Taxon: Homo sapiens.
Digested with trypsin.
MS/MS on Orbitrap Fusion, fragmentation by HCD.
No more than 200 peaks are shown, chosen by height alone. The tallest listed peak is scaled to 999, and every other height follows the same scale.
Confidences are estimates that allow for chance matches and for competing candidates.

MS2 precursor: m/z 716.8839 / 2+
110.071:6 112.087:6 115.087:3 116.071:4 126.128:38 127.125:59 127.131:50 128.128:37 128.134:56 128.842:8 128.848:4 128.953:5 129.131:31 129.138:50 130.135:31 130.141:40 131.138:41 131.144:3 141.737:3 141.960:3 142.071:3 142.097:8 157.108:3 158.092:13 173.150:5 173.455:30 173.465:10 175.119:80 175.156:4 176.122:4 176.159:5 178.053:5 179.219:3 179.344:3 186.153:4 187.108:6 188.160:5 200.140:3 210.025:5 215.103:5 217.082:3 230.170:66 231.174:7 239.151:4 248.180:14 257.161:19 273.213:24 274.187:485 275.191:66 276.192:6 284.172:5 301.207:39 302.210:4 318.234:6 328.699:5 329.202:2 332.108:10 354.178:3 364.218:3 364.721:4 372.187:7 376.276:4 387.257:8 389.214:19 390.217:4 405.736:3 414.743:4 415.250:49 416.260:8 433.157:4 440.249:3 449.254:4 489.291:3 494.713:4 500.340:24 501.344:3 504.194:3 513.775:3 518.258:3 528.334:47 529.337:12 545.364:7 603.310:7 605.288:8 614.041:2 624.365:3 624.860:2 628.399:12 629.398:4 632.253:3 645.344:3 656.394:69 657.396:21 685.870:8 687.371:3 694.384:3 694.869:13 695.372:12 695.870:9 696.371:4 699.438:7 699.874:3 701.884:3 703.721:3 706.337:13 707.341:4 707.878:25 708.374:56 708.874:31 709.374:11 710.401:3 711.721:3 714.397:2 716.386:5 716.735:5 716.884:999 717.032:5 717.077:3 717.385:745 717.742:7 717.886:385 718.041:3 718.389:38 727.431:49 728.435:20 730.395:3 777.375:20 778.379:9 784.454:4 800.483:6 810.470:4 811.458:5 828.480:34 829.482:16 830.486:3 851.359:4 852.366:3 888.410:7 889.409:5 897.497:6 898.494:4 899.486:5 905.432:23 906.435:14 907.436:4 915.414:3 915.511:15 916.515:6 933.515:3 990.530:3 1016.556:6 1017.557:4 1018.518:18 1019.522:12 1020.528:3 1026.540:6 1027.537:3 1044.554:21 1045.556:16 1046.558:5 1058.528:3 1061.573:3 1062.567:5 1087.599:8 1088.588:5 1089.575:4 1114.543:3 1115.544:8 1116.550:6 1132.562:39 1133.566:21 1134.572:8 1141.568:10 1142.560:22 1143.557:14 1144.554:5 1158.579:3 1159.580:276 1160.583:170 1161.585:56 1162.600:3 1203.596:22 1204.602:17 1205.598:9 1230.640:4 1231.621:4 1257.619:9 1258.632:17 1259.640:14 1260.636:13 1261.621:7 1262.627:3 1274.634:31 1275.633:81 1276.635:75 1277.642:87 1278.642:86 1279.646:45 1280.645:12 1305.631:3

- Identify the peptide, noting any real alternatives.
  1) (tmt)-ANLQATSEDVR (prob. 99%)

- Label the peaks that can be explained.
  175.119	y1
274.187	y2
389.214	y3
518.258	y4
605.288	y5
706.337	y6
777.375	y7
905.432	y8
1018.518	y9
1132.562	y10
301.207	b1
415.250	b2
528.334	b3
656.394	b4
727.431	b5
828.480	b6
915.511	b7
1044.554	b8
1159.580	b9
157.108	y1-H2O
158.092	y1-NH3
257.161	y2-NH3
372.187	y3-NH3
888.410	y8-NH3
1114.543	y10-H2O
710.401	b5-NH3
810.470	b6-H2O
811.458	b6-NH3
897.497	b7-H2O
1026.540	b8-H2O
1141.568	b9-H2O
1142.560	b9-NH3
273.213	a1
387.257	a2
500.340	a3
628.399	a4
699.438	a5
800.483	a6
1016.556	a8
707.878	precursor-H2O(2+)
708.374	precursor-NH3(2+)
716.884	precursor(2+)
187.108	internal DV-CO
215.103	internal DV
217.082	internal SE
332.108	internal SED
433.157	internal TSED
112.087	imm R-NH3
230.170	intact tag
126.128	reporter
127.125	reporter
127.131	reporter
128.128	reporter
128.134	reporter
129.131	reporter
129.138	reporter
130.135	reporter
130.141	reporter
131.138	reporter
131.144	reporter
176.122	y1 13C
231.174	intact tag 13C
275.191	y2 13C
276.192	y2 13C2
302.210	b1 13C
390.217	y3 13C
501.344	a3 13C
529.337	b3 13C
629.398	a4 13C
657.396	b4 13C
707.341	y6 13C
708.874	precursor-NH3(2+) 13C
709.374	precursor-NH3(2+) 13C2
717.385	precursor(2+) 13C
717.886	precursor(2+) 13C2
718.389	precursor(2+) 13C3
728.435	b5 13C
778.379	y7 13C
829.482	b6 13C
830.486	b6 13C2
889.409	y8-NH3 13C
898.494	b7-H2O 13C
906.435	y8 13C
907.436	y8 13C2
916.515	b7 13C
1017.557	a8 13C
1019.522	y9 13C
1020.528	y9 13C2
1027.537	b8-H2O 13C
1045.556	b8 13C
1046.558	b8 13C2
1133.566	y10 13C
1134.572	y10 13C2
1143.557	b9-NH3 13C
1144.554	b9-NH3 13C2
1160.583	b9 13C
1161.585	b9 13C2

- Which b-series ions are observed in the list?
  b1, b2, b3, b4, b5, b6, b7, b8 and b9.

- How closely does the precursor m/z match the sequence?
  Using the theoretical m/z of 716.8833, one obtains an error of +0.8 ppm.

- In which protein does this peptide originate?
  Spermatogenesis-associated protein 31C1 (SPATA31C1, P0DKV0), residues 820 to 830; it is shared, with other genes numbering 1.